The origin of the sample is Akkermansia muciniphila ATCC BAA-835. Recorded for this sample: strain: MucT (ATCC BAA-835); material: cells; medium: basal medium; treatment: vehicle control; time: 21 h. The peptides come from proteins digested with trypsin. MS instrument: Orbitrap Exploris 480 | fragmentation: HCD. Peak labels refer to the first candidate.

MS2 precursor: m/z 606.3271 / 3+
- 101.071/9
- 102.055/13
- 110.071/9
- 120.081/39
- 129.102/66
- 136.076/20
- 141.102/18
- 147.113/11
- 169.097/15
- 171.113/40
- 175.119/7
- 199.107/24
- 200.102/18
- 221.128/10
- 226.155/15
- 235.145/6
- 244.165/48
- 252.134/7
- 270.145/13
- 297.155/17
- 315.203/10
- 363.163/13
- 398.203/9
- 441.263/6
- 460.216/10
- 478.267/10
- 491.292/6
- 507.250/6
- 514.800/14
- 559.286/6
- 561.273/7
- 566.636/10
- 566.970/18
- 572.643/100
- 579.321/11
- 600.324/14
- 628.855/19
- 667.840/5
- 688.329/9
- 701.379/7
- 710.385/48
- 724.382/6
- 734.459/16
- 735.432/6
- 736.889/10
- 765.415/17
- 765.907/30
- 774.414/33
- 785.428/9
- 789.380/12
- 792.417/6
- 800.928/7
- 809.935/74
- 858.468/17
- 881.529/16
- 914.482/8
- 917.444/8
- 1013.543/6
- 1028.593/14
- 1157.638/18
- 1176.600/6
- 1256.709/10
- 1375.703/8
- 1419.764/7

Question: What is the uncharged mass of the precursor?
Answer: Neutral mass: 1815.959 Da; formula: (m/z − 1.00728) × 3.

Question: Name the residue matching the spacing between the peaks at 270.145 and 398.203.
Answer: With a residue mass of 128.059, glutamine (Q) matches the gap of 128.058.

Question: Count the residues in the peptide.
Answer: Its length is 15 residues.

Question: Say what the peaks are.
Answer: 147.113 [y1], 244.165 [y2], 315.203 [y3], 478.267 [y4], 734.459 [y6], 881.529 [y7], 441.263 [y7 2+], 1028.593 [y8], 514.800 [y8 2+], 1157.638 [y9], 579.321 [y9 2+], 1256.709 [y10], 628.855 [y10 2+], 1419.764 [y11], 710.385 [y11 2+], 774.414 [y12 2+], 809.935 [y13 2+], 858.468 [y14 2+], 572.643 [y14 3+], 199.107 [b2], 270.145 [b3], 398.203 [b4], 789.380 [b7], 129.102 [y1-H2O], 226.155 [y2-H2O], 701.379 [y11-H2O 2+], 765.415 [y12-H2O 2+], 765.907 [y12-NH3 2+], 800.928 [y13-H2O 2+], 252.134 [b3-H2O], 171.113 [a2], 600.324 [p-H2O 3+], 141.102 [int(PA-CO)], 169.097 [int(PA)], 200.102 [int(AQ)], 297.155 [int(PAQ)], 460.216 [int(PAQY)], 559.286 [int(PAQYV)], 688.329 [int(PAQYVE)], 101.071 [immonium Q], 102.055 [immonium E], 120.081 [immonium F], 136.076 [immonium Y]

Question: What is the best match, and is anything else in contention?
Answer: TPAQYVEFFKKYAPK
Assignment confidence: 0.99
Other candidates: nothing close